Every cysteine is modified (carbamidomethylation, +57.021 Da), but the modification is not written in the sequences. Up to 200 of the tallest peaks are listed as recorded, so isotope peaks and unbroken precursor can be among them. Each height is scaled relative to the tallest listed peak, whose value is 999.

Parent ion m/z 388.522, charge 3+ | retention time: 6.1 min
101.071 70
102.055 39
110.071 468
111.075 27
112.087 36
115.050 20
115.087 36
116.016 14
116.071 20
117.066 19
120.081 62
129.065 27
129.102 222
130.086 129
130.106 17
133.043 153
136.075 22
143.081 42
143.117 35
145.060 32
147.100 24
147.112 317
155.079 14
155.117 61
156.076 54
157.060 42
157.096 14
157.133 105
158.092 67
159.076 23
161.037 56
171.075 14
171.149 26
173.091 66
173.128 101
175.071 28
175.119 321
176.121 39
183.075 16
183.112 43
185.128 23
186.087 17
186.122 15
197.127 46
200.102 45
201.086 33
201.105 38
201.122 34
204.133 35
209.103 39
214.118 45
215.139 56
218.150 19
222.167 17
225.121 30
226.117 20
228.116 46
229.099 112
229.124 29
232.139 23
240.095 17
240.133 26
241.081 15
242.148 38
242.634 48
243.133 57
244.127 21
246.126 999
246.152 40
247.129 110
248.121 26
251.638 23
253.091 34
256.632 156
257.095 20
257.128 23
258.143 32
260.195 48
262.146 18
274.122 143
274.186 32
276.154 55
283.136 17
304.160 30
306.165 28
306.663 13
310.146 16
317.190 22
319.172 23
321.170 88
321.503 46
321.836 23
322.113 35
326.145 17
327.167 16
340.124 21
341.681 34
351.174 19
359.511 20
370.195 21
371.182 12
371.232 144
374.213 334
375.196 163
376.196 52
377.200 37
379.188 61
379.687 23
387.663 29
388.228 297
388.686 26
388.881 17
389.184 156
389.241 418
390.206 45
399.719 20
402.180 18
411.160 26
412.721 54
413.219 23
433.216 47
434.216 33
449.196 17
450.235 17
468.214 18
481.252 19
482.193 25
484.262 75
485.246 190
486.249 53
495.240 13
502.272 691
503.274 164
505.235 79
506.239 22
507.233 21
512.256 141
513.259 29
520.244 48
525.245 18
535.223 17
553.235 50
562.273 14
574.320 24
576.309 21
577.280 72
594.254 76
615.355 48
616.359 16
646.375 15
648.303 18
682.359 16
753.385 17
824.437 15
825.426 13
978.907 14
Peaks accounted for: 175.12: y1, 304.16: y2, 375.20: y3, 512.26: y4, 256.63: y4^2+, 306.17: y5^2+, 682.36: y6, 341.68: y6^2+, 824.44: y8, 412.72: y8^2+, 481.25: y9^2+, 321.17: y9^3+, 359.51: y10^3+, 340.12: b3, 411.16: b4, 482.19: b5, 553.24: b6, 158.09: y1-NH3, 248.12: y4-NH3^2+, 322.11: b3-H2O, 535.22: b6-H2O, 175.07: a2, 214.12: internal AAA, 242.15: internal AAV, 351.17: internal HAAA, 102.06: E immonium, 110.07: H immonium, 112.09: R-NH3 immonium, 111.08: H immonium isotope, 176.12: y1 isotope, 321.50: y9^3+ isotope, 321.84: y9^3+ 2nd isotope, 376.20: y3 isotope, 413.22: y8^2+ isotope, 513.26: y4 isotope
Hits:
1. SDHAAAVHAER (confidence 99%)
Monoisotopic mass: 1162.5479 Da
Share of listed intensity explained: 22%
Cleavages seen: 10 of 10
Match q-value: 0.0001
Measured neutral mass: 1162.544 Da
Order not fixed by the main ion series: none

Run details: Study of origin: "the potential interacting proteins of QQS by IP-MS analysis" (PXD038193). The sample was obtained from Arabidopsis thaliana. Sample details: material: anthers; time: flower stage 12-15; genotype: wild type; extract: anti-FLAG immunoprecipitation. Digest: trypsin. Instrument and fragmentation method: LTQ, HCD.